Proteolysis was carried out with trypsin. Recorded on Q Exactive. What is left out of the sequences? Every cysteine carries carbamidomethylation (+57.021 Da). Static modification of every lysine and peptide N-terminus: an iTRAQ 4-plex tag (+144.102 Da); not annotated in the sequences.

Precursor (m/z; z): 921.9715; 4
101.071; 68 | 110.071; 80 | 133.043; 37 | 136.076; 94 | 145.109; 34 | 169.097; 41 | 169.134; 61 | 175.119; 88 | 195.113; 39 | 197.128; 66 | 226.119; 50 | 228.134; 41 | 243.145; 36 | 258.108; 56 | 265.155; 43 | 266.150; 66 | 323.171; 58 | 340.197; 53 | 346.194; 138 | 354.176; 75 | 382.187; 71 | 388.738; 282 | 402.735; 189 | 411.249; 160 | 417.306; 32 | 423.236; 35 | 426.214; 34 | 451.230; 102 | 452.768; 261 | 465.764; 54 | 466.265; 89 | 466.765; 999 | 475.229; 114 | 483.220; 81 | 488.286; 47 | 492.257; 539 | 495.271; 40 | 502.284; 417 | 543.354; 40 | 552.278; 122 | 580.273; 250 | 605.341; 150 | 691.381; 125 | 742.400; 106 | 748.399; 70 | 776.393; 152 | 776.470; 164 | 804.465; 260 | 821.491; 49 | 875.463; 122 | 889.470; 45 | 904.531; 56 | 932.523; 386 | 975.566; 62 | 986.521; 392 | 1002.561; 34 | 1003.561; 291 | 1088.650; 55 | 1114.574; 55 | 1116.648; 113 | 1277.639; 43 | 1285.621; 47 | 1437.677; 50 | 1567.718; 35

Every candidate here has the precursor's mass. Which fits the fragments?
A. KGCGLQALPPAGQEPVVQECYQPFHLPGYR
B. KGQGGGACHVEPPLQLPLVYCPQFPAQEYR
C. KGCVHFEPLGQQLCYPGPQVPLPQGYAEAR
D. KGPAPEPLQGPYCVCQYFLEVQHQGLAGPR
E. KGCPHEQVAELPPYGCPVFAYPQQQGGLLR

Answer A: KGCGLQALPPAGQEPVVQECYQPFHLPGYR.

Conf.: high, 99%
Assignments: 101.071 imm(Q) | 110.071 imm(H) | 133.043 imm(C(cam)) | 136.076 imm(Y) | 145.109 intact tag | 169.097 int. PA | 169.134 int. PV-CO | 175.119 y1 | 195.113 int. PP | 197.128 int. PV | 226.119 int. QP | 228.134 int. VQ | 258.108 int. QE | 266.150 int. PPA | 323.171 int. PPAG | 346.194 b4(2+) | 354.176 int. PAGQ | 382.187 int. PFH | 402.735 b5(2+) | 417.306 b1 | 451.230 int. PPAGQ | 466.765 b6(2+) | 475.229 y4-NH3 | 483.220 int. PAGQE | 492.257 y4 | 495.271 int. PFHL | 502.284 b7(2+) | 580.273 int. PPAGQE | 605.341 y5 | 691.381 b4 | 742.400 y6 | 776.470 a5 | 804.465 b5 | 889.470 y7 | 904.531 a6 | 932.523 b6 | 975.566 a7 | 986.521 y8 | 1003.561 b7 | 1088.650 a8 | 1114.574 y9 | 1116.648 b8 | 1277.639 y10 | 1437.677 y11